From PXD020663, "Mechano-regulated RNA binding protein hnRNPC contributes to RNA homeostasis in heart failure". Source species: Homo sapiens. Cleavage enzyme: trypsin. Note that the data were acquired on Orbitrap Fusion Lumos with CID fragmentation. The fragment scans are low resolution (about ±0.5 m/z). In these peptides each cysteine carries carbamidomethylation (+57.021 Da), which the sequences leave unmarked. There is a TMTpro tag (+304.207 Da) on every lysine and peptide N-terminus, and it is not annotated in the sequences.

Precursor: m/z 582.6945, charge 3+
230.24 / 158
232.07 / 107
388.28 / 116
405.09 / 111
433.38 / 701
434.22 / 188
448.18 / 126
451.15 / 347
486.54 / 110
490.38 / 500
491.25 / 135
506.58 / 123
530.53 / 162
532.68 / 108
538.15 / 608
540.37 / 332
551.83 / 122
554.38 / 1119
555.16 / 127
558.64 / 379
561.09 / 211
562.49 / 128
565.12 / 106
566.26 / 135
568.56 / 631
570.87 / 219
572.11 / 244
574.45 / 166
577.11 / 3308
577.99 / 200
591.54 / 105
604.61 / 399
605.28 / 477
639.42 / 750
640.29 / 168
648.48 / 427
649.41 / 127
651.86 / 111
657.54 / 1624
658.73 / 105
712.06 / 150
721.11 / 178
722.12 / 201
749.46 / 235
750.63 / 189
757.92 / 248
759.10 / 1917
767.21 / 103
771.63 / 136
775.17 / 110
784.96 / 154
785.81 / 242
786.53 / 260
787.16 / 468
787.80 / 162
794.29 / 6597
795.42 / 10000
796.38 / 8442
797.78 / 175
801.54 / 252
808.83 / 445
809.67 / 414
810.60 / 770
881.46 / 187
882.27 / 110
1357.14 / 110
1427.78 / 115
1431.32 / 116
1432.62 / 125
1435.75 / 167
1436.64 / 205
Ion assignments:
451.15,y1+ +K
538.15,y2+ +S
639.42,y3+ +T
657.54,y6++ +KNQ
490.38,b3++ +QKN
554.38,b4++ +Q
749.46,y4-H2O+
640.29,y3+ iso1
Proposed peptides:
  QKNQTSK	secure, 99%
Chemical formula: C57[13C]21H135N15[15N]6O22
Calculated mass: 1745.0617 Da
Intensity explained: 11%
Bonds covered: 5 of 6
Source protein: Tropomodulin-3 (TMOD3, Q9NYL9)
Location: 52-58
Species: Homo sapiens
Observed mass: 1745.062 Da
Order not fixed by the main ion series: K2-N3